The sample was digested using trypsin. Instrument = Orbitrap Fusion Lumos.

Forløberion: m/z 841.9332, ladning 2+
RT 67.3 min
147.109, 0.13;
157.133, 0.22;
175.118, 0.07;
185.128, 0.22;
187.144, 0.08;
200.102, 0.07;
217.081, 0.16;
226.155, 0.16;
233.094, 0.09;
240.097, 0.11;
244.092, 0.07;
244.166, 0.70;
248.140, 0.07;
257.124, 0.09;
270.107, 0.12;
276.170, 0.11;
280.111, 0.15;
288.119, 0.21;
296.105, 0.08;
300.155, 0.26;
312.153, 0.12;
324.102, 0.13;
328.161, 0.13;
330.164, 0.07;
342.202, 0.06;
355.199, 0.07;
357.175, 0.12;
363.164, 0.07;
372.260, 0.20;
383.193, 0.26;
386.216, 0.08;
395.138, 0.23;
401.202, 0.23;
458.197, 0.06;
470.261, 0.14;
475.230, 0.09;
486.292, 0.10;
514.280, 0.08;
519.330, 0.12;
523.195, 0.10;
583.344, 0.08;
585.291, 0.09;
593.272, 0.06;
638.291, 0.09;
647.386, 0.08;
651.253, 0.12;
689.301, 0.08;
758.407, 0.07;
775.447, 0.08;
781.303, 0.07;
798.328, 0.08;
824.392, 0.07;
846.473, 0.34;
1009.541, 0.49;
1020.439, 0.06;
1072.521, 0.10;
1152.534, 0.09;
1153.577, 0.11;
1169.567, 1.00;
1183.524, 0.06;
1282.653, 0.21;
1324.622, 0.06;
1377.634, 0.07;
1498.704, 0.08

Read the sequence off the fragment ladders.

Precursor at m/z 841.9332 and 2+, hence neutral mass 1681.852 Da.

The y series goes from the C-terminus, and its starting value is water plus a proton (19.018):
y2 244.166: +225.148 = maybe K + P; order not shown
y3 372.260: +128.094 = K
y4 519.330: +147.070 = F
y5 647.386: +128.056 = Q
y6 775.447: +128.061 = Q
y7 846.473: +71.026 = A
y8 1009.541: +163.068 = Y
y9 1169.567: +160.026 = C(+57.02)
y10 1282.653: +113.086 = L/I
Remaining mass between the last y ion and MH+: 400.21 = a gap, left open

b ions, from the N-terminus, starting at a proton (1.007):
b2 185.128: +184.121 = maybe A + L/I; order not shown
b3 300.155: +115.027 = D
b4 401.202: +101.047 = T
b5 514.280: +113.078 = L/I

Result: [184.121]DTLC[+57.0215]YAQQFK[225.148], incomplete where a mass is shown. Mass does not tell L from I, so L stands for either.

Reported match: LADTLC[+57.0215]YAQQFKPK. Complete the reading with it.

Gap 184.121 -> LA (184.121)
Gap 225.148 -> PK (225.148)
The whole peptide comes to 1681.850 Da, against 1681.852 measured.

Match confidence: 99%
Peak annotations: y2+ (244.166) | y3+ (372.260) | y4+ (519.330) | y5+ (647.386) | y6+ (775.447) | y7+ (846.473) | y8+ (1009.541) | y9+ (1169.567) | y9++ (585.291) | y10+ (1282.653) | b2+ (185.128) | b3+ (300.155) | b4+ (401.202) | b5+ (514.280) | y2-H2O+ (226.155) | y6-NH3+ (758.407) | y9-NH3+ (1152.534) | b4-H2O+ (383.193) | a2+ (157.133) | a5+ (486.292) | AQ internal (200.102) | DT internal (217.081) | QQ internal (257.124) | ADT-H2O internal (270.107) | FK internal (276.170) | ADT internal (288.119) | C[+57.0215]Y-CO internal (296.105) | DTL-H2O internal (312.153) | C[+57.0215]Y internal (324.102) | AQQ internal (328.161) | DTL internal (330.164) | YAQ internal (363.164) | C[+57.0215]YA internal (395.138) | AQQF internal (475.230) | C[+57.0215]YAQ internal (523.195)